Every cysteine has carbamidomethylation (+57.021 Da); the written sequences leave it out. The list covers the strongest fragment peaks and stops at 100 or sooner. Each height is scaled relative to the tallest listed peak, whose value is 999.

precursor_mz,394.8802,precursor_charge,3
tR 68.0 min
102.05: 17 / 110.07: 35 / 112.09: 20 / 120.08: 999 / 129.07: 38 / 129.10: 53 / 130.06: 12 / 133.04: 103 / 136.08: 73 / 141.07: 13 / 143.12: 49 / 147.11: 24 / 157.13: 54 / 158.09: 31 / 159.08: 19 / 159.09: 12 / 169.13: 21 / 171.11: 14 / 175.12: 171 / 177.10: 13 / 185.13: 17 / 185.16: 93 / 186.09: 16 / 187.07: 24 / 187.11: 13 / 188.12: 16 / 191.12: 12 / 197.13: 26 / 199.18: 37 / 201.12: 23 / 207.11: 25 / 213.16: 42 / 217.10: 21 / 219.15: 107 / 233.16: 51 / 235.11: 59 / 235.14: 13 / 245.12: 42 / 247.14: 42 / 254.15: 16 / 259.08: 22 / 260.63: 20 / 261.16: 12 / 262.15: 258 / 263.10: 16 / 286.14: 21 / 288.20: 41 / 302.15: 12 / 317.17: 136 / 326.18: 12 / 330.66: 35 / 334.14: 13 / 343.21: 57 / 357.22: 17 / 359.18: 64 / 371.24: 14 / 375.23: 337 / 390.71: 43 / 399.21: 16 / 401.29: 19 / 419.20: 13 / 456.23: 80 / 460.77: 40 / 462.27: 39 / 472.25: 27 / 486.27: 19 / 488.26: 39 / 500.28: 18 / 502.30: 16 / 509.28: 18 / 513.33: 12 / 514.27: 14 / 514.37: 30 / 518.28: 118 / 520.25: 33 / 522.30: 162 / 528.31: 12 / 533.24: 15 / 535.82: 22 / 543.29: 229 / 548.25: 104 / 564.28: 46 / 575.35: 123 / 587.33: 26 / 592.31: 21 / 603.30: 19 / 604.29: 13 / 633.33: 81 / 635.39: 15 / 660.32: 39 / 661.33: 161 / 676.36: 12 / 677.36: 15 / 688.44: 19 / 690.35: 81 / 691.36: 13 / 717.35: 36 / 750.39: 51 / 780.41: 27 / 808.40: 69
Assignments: {"y1 +R": 175.12, "y2 +S": 262.15, "y3 +I": 375.23, "y3^2": 188.12, "y4 +F": 522.30, "y5 +L": 635.39, "y7^2 +RE": 460.77, "y8^2 +D": 518.28, "b2 +FD": 263.10, "b3 +R": 419.20, "b4 +E": 548.25, "b5 +L": 661.33, "b6 +F": 808.40, "y1-17": 158.09, "y2-17": 245.12, "y3-18": 357.22, "y8-18^2": 509.28, "a2": 235.11, "a4": 520.25, "a5": 633.33, "a6": 780.41, "IS internal": 201.12, "LF-28 internal": 233.16, "LF internal": 261.16, "imm(E)": 102.05, "imm(R-17)": 112.09, "imm(F)": 120.08}
Putative IDs: {"FDRELFISR": "very strong"}
Chemical formula: C54H83N15O15 | Theoretical neutral mass: 1181.6193 Da | Precursor mass error: -0.5 ppm | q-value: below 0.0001 | Residues the ladder does not order: none

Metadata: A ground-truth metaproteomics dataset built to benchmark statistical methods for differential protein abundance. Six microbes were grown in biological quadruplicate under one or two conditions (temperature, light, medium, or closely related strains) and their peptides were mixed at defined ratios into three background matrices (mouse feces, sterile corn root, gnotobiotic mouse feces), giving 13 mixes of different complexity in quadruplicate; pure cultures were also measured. Proteins were proteolysed with trypsin. The spectra come from Orbitrap Exploris 480, and fragmentation was by HCD.